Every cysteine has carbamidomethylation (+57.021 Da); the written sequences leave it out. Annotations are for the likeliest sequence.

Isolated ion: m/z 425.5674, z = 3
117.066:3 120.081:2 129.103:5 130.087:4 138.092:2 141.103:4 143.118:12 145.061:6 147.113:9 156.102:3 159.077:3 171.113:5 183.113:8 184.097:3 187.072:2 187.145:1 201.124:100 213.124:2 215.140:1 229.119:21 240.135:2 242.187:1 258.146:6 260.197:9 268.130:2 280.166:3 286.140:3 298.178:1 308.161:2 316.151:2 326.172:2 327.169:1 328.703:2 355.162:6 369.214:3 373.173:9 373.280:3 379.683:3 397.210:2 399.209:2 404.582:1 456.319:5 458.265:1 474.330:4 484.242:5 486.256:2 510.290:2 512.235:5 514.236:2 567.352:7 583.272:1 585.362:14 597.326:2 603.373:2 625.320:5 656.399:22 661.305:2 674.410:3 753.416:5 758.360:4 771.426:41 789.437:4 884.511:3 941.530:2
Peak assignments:
117.07  internal SG-CO
129.10  y1-H2O
130.09  y1-NH3
143.12  internal GL-CO
145.06  internal SG
147.11  y1
159.08  internal DA-CO
171.11  internal GL
187.07  internal DA
187.15  y3 2+
201.12  a2
215.14  internal TL
229.12  b2
240.14  internal LSG-H2O
242.19  y2-H2O
258.15  internal LSG
260.20  y2
286.14  internal GLD
316.15  b3
328.70  y6-H2O 2+
355.16  b4-H2O
373.17  b4
373.28  y3
456.32  y4-H2O
458.27  a5
474.33  y4
486.26  b5
583.27  b6-H2O
585.36  y5-H2O
603.37  y5
656.40  y6-H2O
674.41  y6
771.43  y7-H2O
789.44  y7
884.51  y8-H2O
941.53  y9-H2O
Top hit: DLSGLDAETLLK
Match confidence: 0.99
Close rivals: none found
Modifications: none
Molecular formula: C55H95N13O21
Calculated monoisotopic mass: 1273.6765 Da
Error: +3.0 ppm
Intensity explained: 79%
Bonds covered: 10 of 11
Protein: Tyrosine-protein phosphatase non-receptor type 6 (PTPN6, P29350)
Order not fixed by the main ion series: D1-L2

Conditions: The sample was obtained from Homo sapiens. Protease: trypsin. Fragmentation = HCD.